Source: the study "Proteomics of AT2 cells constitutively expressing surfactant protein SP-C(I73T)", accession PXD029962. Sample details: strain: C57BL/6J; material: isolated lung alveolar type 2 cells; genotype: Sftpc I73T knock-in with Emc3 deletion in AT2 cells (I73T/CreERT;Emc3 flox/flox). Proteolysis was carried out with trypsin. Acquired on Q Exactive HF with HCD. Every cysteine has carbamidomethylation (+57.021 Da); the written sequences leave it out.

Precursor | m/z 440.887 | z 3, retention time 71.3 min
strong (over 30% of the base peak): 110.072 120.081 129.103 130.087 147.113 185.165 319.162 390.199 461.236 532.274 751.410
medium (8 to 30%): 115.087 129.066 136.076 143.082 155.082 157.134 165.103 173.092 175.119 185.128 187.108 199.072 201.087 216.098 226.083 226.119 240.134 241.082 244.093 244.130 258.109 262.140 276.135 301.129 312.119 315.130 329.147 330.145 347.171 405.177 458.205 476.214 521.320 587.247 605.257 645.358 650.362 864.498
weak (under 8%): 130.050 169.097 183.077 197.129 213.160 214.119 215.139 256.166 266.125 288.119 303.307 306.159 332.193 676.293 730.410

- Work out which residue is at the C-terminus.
  Lysine (K)

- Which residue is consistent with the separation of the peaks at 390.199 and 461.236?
  The match is alanine (A): gap 71.037, residue mass 71.037.

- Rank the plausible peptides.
  EAFQEALAAAGDK [99%]

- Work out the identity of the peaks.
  [(147.113, "y1+"), (262.140, "y2+"), (319.162, "y3+"), (390.199, "y4+"), (461.236, "y5+"), (532.274, "y6+"), (645.358, "y7+"), (201.087, "b2+"), (476.214, "b4+"), (605.257, "b5+"), (676.293, "b6+"), (129.103, "y1-H2O+"), (130.087, "y1-NH3+"), (244.130, "y2-H2O+"), (183.077, "b2-H2O+"), (330.145, "b3-H2O+"), (458.205, "b4-H2O+"), (587.247, "b5-H2O+"), (173.092, "a2+"), (115.087, "int. AA-CO"), (129.066, "int. AG"), (143.082, "int. AA"), (157.134, "int. AL-CO"), (185.128, "int. AL"), (214.119, "int. AAA"), (244.093, "int. AGD"), (256.166, "int. ALA"), (258.109, "int. QE"), (276.135, "int. FQ"), (315.130, "int. AAGD"), (329.147, "int. QEA"), (347.171, "int. AFQ"), (405.177, "int. FQE"), (120.081, "F immonium")]

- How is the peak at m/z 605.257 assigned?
  It is b5+ at m/z 605.257: the first 5 residues (EAFQE), charge 1+.

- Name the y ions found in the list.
  y1, y2, y3, y4, y5, y6 and y7.

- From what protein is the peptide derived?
  Thioredoxin (Txn, P10639), residues 9 to 21.